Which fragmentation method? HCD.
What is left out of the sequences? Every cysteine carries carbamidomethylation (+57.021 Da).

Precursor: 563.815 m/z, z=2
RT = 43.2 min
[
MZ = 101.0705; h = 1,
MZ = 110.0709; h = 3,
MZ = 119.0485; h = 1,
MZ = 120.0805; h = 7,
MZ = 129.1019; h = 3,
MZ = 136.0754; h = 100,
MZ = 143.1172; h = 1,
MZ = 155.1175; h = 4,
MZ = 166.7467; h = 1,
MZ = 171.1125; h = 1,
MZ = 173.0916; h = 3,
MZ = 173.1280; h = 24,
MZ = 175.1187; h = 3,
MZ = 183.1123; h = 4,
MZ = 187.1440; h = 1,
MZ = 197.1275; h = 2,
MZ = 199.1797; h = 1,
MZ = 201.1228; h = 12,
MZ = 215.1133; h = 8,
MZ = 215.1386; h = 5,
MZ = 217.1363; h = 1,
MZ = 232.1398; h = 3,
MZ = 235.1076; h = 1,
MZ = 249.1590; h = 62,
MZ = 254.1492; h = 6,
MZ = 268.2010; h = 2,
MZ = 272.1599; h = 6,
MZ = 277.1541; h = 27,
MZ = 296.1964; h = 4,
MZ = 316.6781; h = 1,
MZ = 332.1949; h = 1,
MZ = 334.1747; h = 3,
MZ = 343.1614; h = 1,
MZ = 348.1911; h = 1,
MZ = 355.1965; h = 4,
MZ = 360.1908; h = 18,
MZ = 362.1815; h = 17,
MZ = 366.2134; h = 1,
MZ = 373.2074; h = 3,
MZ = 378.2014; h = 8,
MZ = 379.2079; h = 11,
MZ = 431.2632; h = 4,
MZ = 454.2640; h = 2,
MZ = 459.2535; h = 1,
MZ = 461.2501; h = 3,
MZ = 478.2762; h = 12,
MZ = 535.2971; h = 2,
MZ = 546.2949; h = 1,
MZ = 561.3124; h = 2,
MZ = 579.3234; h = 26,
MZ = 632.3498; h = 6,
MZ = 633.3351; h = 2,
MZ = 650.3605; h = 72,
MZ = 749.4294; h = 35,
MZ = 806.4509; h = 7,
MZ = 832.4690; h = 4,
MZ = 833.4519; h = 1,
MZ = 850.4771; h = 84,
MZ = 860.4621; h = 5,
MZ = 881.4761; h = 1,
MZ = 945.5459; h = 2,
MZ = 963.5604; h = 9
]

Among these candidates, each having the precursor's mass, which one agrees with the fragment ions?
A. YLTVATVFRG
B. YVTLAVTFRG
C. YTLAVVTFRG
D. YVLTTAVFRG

YLTVATVFRG, option A.

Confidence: 99%
Fragment annotation: imm(F) 120.0805, imm(Y) 136.0754, internal VA-CO 143.1172, internal VA 171.1125, internal AT 173.0916, internal TV-CO 173.1280, internal TV-H2O 183.1123, internal LT-CO 187.1440, internal LT-H2O 197.1275, internal TV 201.1228, y2-NH3 215.1133, internal LT 215.1386, y2 232.1398, a2 249.1590, internal TVA-H2O 254.1492, internal TVA 272.1599, b2 277.1541, y6-H2O++ 316.6781, internal TVF 348.1911, b3-H2O 360.1908, y3-NH3 362.1815, y7-H2O++ 366.2134, internal TVAT 373.2074, b3 378.2014, y3 379.2079, y4-NH3 461.2501, y4 478.2762, y5-H2O 561.3124, y5 579.3234, y6-H2O 632.3498, y6-NH3 633.3351, y6 650.3605, y7 749.4294, y8-H2O 832.4690, y8-NH3 833.4519, y8 850.4771, y9-H2O 945.5459, y9 963.5604